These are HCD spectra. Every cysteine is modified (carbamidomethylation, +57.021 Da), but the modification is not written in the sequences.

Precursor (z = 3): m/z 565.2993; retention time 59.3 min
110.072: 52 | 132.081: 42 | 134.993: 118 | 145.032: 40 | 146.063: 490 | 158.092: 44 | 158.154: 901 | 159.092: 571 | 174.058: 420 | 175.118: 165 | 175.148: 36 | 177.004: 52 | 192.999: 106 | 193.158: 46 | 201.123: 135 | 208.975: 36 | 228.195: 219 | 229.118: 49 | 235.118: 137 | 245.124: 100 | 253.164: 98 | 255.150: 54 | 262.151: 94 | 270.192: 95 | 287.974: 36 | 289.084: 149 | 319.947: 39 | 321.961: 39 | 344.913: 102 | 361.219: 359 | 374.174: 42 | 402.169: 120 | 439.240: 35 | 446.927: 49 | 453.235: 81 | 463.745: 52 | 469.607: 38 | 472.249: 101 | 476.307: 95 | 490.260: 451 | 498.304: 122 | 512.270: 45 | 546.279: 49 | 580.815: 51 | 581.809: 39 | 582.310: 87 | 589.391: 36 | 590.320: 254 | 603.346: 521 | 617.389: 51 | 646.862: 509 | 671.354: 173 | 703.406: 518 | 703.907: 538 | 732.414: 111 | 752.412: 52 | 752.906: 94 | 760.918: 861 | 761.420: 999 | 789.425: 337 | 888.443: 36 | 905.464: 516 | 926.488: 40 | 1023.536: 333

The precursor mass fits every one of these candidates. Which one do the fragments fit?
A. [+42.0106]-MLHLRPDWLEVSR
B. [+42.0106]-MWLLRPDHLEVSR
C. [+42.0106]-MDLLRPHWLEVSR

C, namely [+42.0106]-MDLLRPHWLEVSR. Looking at matched b and y ions, we get 11 for A, 8 for B and 21 for C.

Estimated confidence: 0.99
Ion assignments: y1 at 175.118, y2 at 262.151, y3 at 361.219, y4 at 490.260, y5 at 603.346, y6 at 789.425, y7 at 926.488, y7²⁺ at 463.745, y8 at 1023.536, y8²⁺ at 512.270, y9²⁺ at 590.320, y10²⁺ at 646.862, y11²⁺ at 703.406, y12²⁺ at 760.918, b1 at 174.058, b2 at 289.084, b3 at 402.169, b5 at 671.354, b7 at 905.464, b7²⁺ at 453.235, b8²⁺ at 546.279, y1-NH3 at 158.092, y2-NH3 at 245.124, y4-H2O at 472.249, y9-NH3²⁺ at 581.809, y12-NH3²⁺ at 752.412, b7-NH3 at 888.443, a1 at 146.063, a3 at 374.174, int. DL-CO at 201.123, int. DL at 229.118, int. PH at 235.118, int. LR at 270.192, int. DLLR at 498.304, imm(H) at 110.072, imm(W) at 159.092, y11²⁺ iso1 at 703.907, y12²⁺ iso1 at 761.420